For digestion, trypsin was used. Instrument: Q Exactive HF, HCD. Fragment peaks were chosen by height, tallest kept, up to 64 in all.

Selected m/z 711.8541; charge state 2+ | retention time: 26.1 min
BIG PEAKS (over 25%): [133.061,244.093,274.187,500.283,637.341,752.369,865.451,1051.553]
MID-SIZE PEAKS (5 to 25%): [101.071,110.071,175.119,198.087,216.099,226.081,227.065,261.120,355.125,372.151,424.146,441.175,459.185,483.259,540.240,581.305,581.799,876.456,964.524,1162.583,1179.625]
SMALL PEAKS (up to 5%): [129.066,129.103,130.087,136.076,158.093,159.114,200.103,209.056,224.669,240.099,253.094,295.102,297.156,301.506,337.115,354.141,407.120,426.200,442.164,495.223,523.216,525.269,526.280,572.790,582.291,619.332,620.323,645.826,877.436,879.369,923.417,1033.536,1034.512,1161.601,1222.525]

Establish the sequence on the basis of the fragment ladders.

Precursor: m/z 711.8541; charge: 2+; neutral mass: 1421.694 Da.

y ions in order from the C-terminus, measured from water plus a proton (19.018):
y1 175.119: +156.101 = R
y2 274.187: +99.068 = V
y4 500.283: +226.096 = a gap that fits E + P (order open)
y5 637.341: +137.058 = H
y6 752.369: +115.028 = D
y7 865.451: +113.082 = L/I
y8 964.524: +99.073 = V
y9 1051.553: +87.029 = S
Gap from the last y ion to MH+: 371.15 = a gap, left open

Stepping through the b ions from the N-terminus, beginning from a proton (1.007):
b2 244.093: +243.086 = a gap that fits D + Q, or E + N, or G + W (order open)
b3 372.151: +128.058 = Q
b4 459.185: +87.034 = S
b 923.417: +464.232 = a gap, left open

What the steps support is <243.086>QSVLDH<226.096>VR; they leave the rest open. Mass does not tell L from I, so L stands for either.

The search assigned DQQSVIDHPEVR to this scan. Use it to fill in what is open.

243.086: DQ, 243.086 by calculation
226.096: PE, 226.095 by calculation
The whole peptide comes to 1421.690 Da, against 1421.694 measured.

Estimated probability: 99%
Labelled peaks:
y1: 175.12
y2: 274.19
y4: 500.28
y5: 637.34
y6: 752.37
y7: 865.45
y8: 964.52
y9: 1051.55
y9 2+: 526.28
b2: 244.09
b3: 372.15
b4: 459.19
b8: 923.42
y1-NH3: 158.09
y4-NH3: 483.26
y5-H2O: 619.33
y9-H2O: 1033.54
y10-H2O: 1161.60
y10-NH3: 1162.58
y10-H2O 2+: 581.31
y10-NH3 2+: 581.80
y11-NH3 2+: 645.83
b2-H2O: 226.08
b2-NH3: 227.07
b3-H2O: 354.14
b3-NH3: 355.13
b4-H2O: 441.18
b5-H2O: 540.24
a2: 216.10
int(DH): 253.09
imm(Q): 101.07
imm(H): 110.07